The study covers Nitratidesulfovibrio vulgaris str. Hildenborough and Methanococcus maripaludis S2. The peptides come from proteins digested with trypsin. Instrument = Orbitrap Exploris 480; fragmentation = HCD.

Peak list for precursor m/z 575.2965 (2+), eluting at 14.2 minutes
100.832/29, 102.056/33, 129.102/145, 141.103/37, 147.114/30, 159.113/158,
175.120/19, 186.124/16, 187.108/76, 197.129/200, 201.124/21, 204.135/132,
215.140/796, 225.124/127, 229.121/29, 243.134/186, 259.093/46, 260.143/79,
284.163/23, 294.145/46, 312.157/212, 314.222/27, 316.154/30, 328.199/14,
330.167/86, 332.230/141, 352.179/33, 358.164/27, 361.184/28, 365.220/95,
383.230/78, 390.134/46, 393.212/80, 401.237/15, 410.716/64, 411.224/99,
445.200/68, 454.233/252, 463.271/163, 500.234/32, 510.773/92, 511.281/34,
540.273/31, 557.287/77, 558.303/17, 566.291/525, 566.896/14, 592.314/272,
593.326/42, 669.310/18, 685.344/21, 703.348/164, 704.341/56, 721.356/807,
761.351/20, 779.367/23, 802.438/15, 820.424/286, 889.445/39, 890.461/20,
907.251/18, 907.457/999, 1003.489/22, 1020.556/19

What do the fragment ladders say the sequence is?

Precursor: m/z 575.2965; charge: 2+; neutral mass: 1148.578 Da.

y-ion series, C-terminus onward, starting at 19.018 (water plus a proton):
y1 147.114: +128.096 = K
y2 204.135: +57.021 = G
y3 332.230: +128.095 = K
y4 463.271: +131.041 = M
y5 592.314: +129.043 = E
y6 721.356: +129.042 = E
y7 820.424: +99.068 = V
y8 907.457: +87.033 = S
Last y -> MH+ (whole peptide): 242.13 = a gap (could be E + L/I, or K + N, in either order)

b ions read from the N-terminal end; the starting point is a proton (1.007):
b2 243.134: +242.127 = a gap (could be E + L/I, or K + N, in either order)
b3 330.167: +87.033 = S

The steps fix {242.127}SVEEMKGK, where a mass stands for residues that they leave open.

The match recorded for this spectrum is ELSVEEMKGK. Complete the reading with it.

242.127: EL, 242.127 by calculation
Peptide mass: 1148.575 Da (calculated).

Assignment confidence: 0.99
Explained peaks: {"a1": 102.06, "y1-H2O": 129.10, "y1": 147.11, "y2-H2O": 186.12, "y2-NH3": 187.11, "int. LS": 201.12, "y2": 204.14, "a2": 215.14, "b2-H2O": 225.12, "int. VE": 229.12, "b2": 243.13, "int. EE": 259.09, "int. MK": 260.14, "b3-H2O": 312.16, "y3-H2O": 314.22, "b3": 330.17, "y3": 332.23, "y6-H2O(2+)": 352.18, "int. VEE": 358.16, "y6(2+)": 361.18, "int. EEM": 390.13, "y7(2+)": 410.72, "b4-H2O": 411.22, "y8(2+)": 454.23, "y4": 463.27, "y9(2+)": 510.77, "b5-H2O": 540.27, "p-H2O(2+)": 566.29, "y5": 592.31, "b6-H2O": 669.31, "y6-H2O": 703.35, "y6": 721.36, "y7": 820.42, "y8-H2O": 889.45, "y8": 907.46}